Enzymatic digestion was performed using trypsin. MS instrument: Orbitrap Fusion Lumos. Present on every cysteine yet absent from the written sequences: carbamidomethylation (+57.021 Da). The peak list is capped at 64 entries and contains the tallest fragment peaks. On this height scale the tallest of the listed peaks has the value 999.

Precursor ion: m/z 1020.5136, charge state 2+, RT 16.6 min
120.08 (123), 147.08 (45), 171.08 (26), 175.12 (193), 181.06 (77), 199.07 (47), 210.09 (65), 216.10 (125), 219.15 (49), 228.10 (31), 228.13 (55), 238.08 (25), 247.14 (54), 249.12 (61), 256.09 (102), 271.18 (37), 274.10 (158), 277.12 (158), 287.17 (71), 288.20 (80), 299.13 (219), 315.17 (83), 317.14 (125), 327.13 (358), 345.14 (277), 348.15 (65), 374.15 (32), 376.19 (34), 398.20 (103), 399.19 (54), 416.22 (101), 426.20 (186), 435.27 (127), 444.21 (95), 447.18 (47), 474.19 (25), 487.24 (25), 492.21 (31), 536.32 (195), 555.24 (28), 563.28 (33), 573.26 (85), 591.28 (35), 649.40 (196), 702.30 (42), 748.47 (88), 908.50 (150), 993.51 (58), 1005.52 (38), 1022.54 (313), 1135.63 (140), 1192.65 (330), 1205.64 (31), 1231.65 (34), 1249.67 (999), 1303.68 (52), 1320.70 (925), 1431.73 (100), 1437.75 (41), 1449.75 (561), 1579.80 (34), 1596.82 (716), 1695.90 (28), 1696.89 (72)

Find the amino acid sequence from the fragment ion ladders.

Precursor m/z 1020.5136, charge 2+, neutral mass 2039.013 Da.

y series, C-terminal residue first, counted from water plus a proton (19.018):
y1 175.12: +156.10 = R
y2 288.20: +113.08 = L/I
y3 435.27: +147.07 = F
y4 536.32: +101.05 = T
y5 649.40: +113.08 = L/I
y6 748.47: +99.07 = V
y7 908.50: +160.03 = C(+57.02)
y8 1022.54: +114.04 = N
y9 1135.63: +113.09 = L/I
y10 1192.65: +57.02 = G
y11 1249.67: +57.02 = G
y12 1320.70: +71.03 = A
y13 1449.75: +129.05 = E
y14 1596.82: +147.07 = F
y15 1695.90: +99.08 = V
From the final y ion to the whole peptide (MH+): 344.12 = a gap, not read here

b ions in order from the N-terminus, measured from a proton (1.007):
b 274.10: +273.09 = perhaps S + W (order unknown)
b 345.14: +71.04 = A
b 444.21: +99.07 = V
b 591.28: +147.07 = F

From these steps alone: <273.09>AVFEAGGLNCVLTFLR. L is written for L/I.

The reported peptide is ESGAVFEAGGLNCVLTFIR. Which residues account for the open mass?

ESG accounts for the 273.09 gap (calc. 273.096).
Whole peptide: calculated 2039.015 Da, measured 2039.013.

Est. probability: 99%
Assigned peaks: y1 +R at 175.12, y2 +I at 288.20, y3 +F at 435.27, y4 +T at 536.32, y5 +L at 649.40, y6 +V at 748.47, y7 +C at 908.50, y8 +N at 1022.54, y9 +L at 1135.63, y10 +G at 1192.65, y11 +G at 1249.67, y12 +A at 1320.70, y13 +E at 1449.75, y14 +F at 1596.82, y15 +V at 1695.90, b3 +ESG at 274.10, b4 +A at 345.14, b5 +V at 444.21, b6 +F at 591.28, y2-NH3 at 271.18, y8-NH3 at 1005.52, y11-H2O at 1231.65, y12-NH3 at 1303.68, y13-H2O at 1431.73, y14-NH3 at 1579.80, b2-H2O at 199.07, b3-H2O at 256.09, b4-H2O at 327.13, b5-H2O at 426.20, b6-H2O at 573.26, b7-H2O at 702.30, a4 at 317.14, a5 at 416.22, a6 at 563.28, SGA internal at 216.10, VF-CO internal at 219.15, LN internal at 228.13, VF internal at 247.14, TF internal at 249.12, FE internal at 277.12, SGAV internal at 315.17, FEA internal at 348.15, NCV internal at 374.15, VFE internal at 376.19, imm(F) at 120.08